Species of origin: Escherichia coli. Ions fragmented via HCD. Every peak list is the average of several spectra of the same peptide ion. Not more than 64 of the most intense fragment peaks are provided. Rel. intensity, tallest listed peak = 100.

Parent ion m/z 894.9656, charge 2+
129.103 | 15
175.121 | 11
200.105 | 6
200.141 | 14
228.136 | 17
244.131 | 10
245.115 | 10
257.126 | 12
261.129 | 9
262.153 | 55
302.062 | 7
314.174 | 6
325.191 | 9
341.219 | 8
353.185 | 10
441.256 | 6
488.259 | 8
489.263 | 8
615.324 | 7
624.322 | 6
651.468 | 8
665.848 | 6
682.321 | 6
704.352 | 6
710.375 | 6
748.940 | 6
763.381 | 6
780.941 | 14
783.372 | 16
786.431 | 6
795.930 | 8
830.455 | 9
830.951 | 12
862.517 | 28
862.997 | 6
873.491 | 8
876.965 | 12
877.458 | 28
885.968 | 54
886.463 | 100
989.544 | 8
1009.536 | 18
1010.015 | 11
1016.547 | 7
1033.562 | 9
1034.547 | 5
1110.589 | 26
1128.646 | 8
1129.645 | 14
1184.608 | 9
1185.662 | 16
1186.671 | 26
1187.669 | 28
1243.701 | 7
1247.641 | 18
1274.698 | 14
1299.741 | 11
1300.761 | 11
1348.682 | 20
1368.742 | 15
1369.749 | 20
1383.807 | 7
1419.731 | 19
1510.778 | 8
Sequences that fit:
1) QAGIATHTLITSAFDSR: high, 99%
Monoisotopic mass: 1787.9166 Da
Fragment annotation: precursor-NH3²⁺ = 886.46, y2 = 262.15, precursor-H2O²⁺ = 885.97, y10 = 1110.59, y12 = 1348.68, y13 = 1419.73, y11 = 1247.64, y9 = 1009.54, y7 = 783.37, b3 = 257.13, y16²⁺ = 830.95, y1 = 175.12, b4-NH3 = 353.19, b15-NH3 = 1510.78, b10-NH3 = 989.54, y11-H2O²⁺ = 615.32, y6 = 682.32, b2 = 200.11, b5 = 441.26, y11²⁺ = 624.32, y15-H2O²⁺ = 786.43, y12-H2O²⁺ = 665.85, y13²⁺ = 710.38, b8-NH3 = 763.38